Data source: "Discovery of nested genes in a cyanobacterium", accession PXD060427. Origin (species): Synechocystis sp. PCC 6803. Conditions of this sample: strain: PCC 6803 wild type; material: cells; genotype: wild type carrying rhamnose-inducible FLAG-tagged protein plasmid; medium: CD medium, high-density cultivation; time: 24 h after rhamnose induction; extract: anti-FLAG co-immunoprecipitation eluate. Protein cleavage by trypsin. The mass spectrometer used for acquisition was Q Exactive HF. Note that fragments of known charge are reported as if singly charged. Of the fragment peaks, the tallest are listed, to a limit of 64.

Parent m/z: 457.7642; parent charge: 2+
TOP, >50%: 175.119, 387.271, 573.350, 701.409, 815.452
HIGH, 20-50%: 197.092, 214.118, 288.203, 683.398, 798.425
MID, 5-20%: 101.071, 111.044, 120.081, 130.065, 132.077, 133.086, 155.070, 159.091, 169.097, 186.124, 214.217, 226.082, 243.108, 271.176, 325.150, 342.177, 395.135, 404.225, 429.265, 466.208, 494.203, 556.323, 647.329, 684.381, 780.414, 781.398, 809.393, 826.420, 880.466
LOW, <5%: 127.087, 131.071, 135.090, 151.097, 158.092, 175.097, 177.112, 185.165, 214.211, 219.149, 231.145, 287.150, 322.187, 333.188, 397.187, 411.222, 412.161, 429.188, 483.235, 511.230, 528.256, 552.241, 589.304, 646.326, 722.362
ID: VNQWVIR 0.99
Modified residues: none
Molecular formula: C42H67N13O10
Calculated monoisotopic mass: 913.5134 Da
Share of listed intensity explained: 69%
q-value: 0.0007
Organism: Synechocystis sp.
Residues whose order the peaks leave open: none
Explained peaks:
573.350 → y4
701.409 → y5
387.271 → y3
815.452 → y6
175.119 → y1
288.203 → y2
214.118 → b2
197.092 → b2-NH3
798.425 → y6-NH3
101.071 → immonium Q
684.381 → y5-NH3
243.108 → int NQ
159.091 → immonium W
342.177 → b3
186.124 → a2
271.176 → y2-NH3
325.150 → b3-NH3
556.323 → y4-NH3
158.092 → y1-NH3
528.256 → b4
429.188 → int NQW
511.230 → b4-NH3